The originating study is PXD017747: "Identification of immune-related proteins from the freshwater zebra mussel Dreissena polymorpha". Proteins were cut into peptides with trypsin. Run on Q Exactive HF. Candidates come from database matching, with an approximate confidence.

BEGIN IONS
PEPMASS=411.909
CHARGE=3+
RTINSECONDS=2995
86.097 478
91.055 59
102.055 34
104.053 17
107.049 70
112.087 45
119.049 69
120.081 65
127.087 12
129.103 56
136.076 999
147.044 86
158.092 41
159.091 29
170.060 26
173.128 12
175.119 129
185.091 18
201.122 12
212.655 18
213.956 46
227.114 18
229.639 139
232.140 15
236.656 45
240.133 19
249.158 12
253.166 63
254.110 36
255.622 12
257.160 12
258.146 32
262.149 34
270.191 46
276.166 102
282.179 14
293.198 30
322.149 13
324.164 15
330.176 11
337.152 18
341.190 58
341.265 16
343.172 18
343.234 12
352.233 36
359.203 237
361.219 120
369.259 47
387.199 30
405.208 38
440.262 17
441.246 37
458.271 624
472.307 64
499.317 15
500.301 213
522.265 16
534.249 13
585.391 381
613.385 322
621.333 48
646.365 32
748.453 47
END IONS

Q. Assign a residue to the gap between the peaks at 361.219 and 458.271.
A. Peak-to-peak difference 97.052; matches proline (P), residue mass 97.053.

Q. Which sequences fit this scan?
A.
1. IRVMLYPSRV (prob. 0.99)

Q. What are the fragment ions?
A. 86.097 = L/I immonium, 104.053 = M immonium, 112.087 = R-17 immonium, 127.087 = b2-17(2+), 136.076 = Y immonium, 185.091 = internal PS, 229.639 = y4(2+), 253.166 = b2-17, 257.160 = y2-17, 270.191 = b2, 341.190 = internal PSR, 341.265 = a3, 352.233 = b3-17, 359.203 = y6-17(2+), 361.219 = y3, 369.259 = b3, 440.262 = y4-18, 441.246 = y4-17, 458.271 = y4, 472.307 = a4, 500.301 = b4, 585.391 = a5, 613.385 = b5, 621.333 = y5